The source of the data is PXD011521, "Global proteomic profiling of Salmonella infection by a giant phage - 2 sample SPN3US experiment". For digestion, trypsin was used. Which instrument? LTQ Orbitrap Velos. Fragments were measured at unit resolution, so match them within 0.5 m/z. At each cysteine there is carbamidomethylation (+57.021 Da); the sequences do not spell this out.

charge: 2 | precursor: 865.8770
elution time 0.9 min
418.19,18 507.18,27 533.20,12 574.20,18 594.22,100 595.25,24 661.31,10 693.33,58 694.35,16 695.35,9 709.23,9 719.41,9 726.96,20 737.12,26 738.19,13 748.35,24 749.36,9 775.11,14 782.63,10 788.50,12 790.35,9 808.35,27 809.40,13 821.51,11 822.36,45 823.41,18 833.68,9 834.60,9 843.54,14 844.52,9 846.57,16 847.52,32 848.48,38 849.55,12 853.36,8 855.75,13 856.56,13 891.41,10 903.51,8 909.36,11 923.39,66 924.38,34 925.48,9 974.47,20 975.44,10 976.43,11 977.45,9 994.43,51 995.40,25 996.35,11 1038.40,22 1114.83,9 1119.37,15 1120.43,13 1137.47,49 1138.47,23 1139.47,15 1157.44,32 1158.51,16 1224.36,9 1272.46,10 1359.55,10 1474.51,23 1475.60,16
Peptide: IE(me)DSDYATEVSNMSR [85%]; anything else [15%]
Modifications: methylation on E2
Molecular formula: C70H111N19O30S
Theoretical neutral mass: 1729.7465 Da
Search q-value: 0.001
Assigned peaks:
507.18,y4
574.20,b5
594.22,y5
595.25,y5 13C
693.33,y6
694.35,y6 13C
709.23,a6
737.12,b6
738.19,b6 13C
790.35,b7-H2O
808.35,b7
809.40,b7 13C
822.36,y7
823.41,y7 13C
891.41,b8-H2O
909.36,b8
923.39,y8
924.38,y8 13C
976.43,y9-H2O
994.43,y9
995.40,y9 13C
1038.40,b9
1119.37,b10-H2O
1120.43,b10-H2O 13C
1137.47,b10
1138.47,b10 13C
1157.44,y10
1158.51,y10 13C
1224.36,b11
1272.46,y11
1359.55,y12
1474.51,y13
1475.60,y13 13C